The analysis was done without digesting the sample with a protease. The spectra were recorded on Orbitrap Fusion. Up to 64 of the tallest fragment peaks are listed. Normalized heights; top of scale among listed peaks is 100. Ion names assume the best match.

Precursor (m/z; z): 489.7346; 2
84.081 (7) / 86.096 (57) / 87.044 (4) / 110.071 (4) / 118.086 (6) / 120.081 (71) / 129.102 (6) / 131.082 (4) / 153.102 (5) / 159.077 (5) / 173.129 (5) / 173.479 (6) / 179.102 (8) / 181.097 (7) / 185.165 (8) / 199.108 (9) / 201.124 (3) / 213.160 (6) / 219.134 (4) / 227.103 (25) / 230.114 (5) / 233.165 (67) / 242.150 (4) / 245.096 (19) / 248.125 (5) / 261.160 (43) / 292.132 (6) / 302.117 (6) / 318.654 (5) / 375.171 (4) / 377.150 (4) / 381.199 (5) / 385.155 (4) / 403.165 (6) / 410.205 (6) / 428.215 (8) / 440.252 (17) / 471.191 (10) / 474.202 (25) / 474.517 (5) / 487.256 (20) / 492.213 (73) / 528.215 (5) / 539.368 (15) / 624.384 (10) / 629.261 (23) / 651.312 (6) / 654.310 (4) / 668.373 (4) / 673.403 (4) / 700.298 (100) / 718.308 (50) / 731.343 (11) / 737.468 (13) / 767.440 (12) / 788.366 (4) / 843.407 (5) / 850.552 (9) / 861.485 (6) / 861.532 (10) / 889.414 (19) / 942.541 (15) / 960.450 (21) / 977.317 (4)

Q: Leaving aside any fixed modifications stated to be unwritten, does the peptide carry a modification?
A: Yes. Present: oxidation on M6.

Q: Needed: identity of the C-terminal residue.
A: Alanine (A)

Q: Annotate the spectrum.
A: 248.125 -> y3 | 492.213 -> y5 | 718.308 -> y7 | 261.160 -> b2 | 487.256 -> b4 | 731.343 -> b6 | 788.366 -> b7 | 889.414 -> b8 | 230.114 -> y3-H2O | 377.150 -> y4-H2O | 428.215 -> y5-CH4SO | 474.202 -> y5-H2O | 654.310 -> y7-CH4SO | 700.298 -> y7-H2O | 233.165 -> a2 | 131.082 -> int GT-CO | 159.077 -> int GT | 199.108 -> int PE-CO | 227.103 -> int PE | 245.096 -> int PM[Oxidation] | 302.117 -> int PM[Oxidation]G | 403.165 -> int PM[Oxidation]GT | 471.191 -> int PEPM[Oxidation] | 528.215 -> int PEPM[Oxidation]G | 629.261 -> int PEPM[Oxidation]GT | 86.096 -> Imm-L/I | 120.081 -> Imm-F

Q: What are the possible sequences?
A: FLPEPM[Oxidation]GTA
P(correct): 99%

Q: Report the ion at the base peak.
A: At m/z 700.298: y7-H2O, corresponding to the last 7 residues (PEPMGTA), charge 1+ after loss of water.